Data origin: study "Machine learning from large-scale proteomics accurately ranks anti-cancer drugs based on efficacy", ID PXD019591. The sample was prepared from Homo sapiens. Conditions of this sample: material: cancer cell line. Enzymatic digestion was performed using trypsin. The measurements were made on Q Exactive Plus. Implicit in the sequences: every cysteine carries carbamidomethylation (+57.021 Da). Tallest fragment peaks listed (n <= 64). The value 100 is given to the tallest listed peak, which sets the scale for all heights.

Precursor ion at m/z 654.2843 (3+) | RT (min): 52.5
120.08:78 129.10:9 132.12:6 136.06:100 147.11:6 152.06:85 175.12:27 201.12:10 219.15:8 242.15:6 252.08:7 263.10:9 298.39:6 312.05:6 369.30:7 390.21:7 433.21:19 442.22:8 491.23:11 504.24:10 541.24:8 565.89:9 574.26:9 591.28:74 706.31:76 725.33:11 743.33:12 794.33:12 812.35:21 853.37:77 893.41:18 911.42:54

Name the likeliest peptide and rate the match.
EELHYAS(+79.97)VVFDSNTNR
ID confidence: 0.99
Competing matches: none found

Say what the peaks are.
120.08: imm(F) | 853.37: y7 | 706.31: y6 | 591.28: y5 | 911.42: b8-H3PO4 | 175.12: y1 | 812.35: b7-H3PO4 | 743.33: b6 | 491.23: b4-H2O | 725.33: b6-H2O | 504.24: y4 | 574.26: y5-NH3 | 263.10: int(FD) | 390.21: y3

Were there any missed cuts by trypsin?
No missed cleavages.

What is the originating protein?
CMRF35-like molecule 8 (CD300A, Q9UGN4), residues 263 to 278.